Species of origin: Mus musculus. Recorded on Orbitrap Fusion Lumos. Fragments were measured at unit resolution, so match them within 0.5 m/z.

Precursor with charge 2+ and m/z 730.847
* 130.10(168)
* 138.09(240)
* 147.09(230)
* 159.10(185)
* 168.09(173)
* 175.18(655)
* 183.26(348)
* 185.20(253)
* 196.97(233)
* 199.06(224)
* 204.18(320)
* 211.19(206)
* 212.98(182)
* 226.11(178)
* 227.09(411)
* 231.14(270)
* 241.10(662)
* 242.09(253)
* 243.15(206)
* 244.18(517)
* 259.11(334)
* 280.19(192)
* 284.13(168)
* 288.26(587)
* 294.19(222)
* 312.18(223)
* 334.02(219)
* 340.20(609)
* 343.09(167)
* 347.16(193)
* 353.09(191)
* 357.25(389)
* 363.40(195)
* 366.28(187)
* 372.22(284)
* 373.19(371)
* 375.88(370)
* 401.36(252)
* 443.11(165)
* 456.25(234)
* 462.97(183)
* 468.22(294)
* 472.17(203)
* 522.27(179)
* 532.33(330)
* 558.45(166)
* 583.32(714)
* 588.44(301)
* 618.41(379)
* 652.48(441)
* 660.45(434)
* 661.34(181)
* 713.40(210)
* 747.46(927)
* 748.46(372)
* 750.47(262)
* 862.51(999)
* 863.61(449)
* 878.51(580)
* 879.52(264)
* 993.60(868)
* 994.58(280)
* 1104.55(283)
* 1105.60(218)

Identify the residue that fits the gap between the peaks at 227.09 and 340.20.
The peaks are 113.11 apart, matching leucine or isoleucine (L/I) with residue mass 113.08.

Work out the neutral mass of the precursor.
Computed: 1459.679 Da. Method: (m/z − 1.00728) × 2.

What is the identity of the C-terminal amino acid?
That is arginine (R).

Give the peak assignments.
175.18 [y1+]; 288.26 [y2+]; 401.36 [y3+]; 532.33 [y4+]; 660.45 [y5+]; 747.46 [y6+]; 878.51 [y7+]; 993.60 [y8+]; 227.09 [b2+]; 340.20 [b3+]; 468.22 [b4+]; 583.32 [b5+]; 1104.55 [y9-NH3+]; 199.06 [a2+]; 312.18 [a3+]; 661.34 [y5+ 13C]; 748.46 [y6+ 13C]; 879.52 [y7+ 13C]; 994.58 [y8+ 13C]; 1105.60 [y9-NH3+ 13C]

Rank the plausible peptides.
[Gln->pyro-Glu]-QDLQDMSQMILR
Assignment confidence: 0.99
Alternatives: none found

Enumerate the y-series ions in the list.
y1, y2, y3, y4, y5, y6, y7 and y8.

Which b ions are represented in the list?
b2, b3, b4 and b5.

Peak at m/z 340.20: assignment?
The m/z 340.20 peak is b3+, meaning the first 3 residues (QDL), charge 1+.